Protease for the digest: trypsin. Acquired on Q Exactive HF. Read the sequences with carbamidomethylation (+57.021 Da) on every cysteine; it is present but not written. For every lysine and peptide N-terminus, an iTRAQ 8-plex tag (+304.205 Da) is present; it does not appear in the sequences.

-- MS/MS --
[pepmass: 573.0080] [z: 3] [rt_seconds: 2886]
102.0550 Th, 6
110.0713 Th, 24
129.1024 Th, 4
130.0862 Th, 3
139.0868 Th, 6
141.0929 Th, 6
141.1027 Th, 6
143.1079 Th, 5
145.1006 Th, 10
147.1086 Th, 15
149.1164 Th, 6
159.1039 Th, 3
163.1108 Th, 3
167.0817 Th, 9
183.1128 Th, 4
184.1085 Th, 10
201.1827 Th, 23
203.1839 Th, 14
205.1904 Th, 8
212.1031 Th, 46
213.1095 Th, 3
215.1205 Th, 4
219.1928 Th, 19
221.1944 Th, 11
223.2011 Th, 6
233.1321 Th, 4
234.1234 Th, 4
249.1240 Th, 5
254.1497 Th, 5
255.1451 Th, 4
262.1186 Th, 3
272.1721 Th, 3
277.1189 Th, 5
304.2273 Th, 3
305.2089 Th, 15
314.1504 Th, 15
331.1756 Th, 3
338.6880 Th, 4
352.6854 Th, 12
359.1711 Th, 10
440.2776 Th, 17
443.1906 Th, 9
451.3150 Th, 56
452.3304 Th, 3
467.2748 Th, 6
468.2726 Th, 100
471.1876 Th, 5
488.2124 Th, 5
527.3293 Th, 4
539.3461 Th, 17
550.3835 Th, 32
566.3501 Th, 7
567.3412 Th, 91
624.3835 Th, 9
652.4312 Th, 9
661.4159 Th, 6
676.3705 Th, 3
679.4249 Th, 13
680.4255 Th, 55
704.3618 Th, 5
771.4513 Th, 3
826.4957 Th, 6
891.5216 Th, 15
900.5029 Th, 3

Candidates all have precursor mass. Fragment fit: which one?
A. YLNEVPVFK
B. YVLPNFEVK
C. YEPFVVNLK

Choice B, YVLPNFEVK. b and y ions matched: 2 for A, 8 for B and 2 for C.

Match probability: 0.99
Identified fragments: 102.0550 [Imm-E] | 184.1085 [int PN-28] | 212.1031 [int PN] | 234.1234 [int NF-28] | 249.1240 [int FE-28] | 262.1186 [int NF] | 277.1189 [int FE] | 305.2089 [whole tag] | 359.1711 [int PNF] | 440.2776 [a1] | 451.3150 [y1] | 468.2726 [b1] | 488.2124 [int PNFE] | 539.3461 [a2] | 550.3835 [y2] | 567.3412 [b2] | 652.4312 [a3] | 661.4159 [y3-18] | 679.4249 [y3] | 680.4255 [b3] | 826.4957 [y4] | 891.5216 [b5]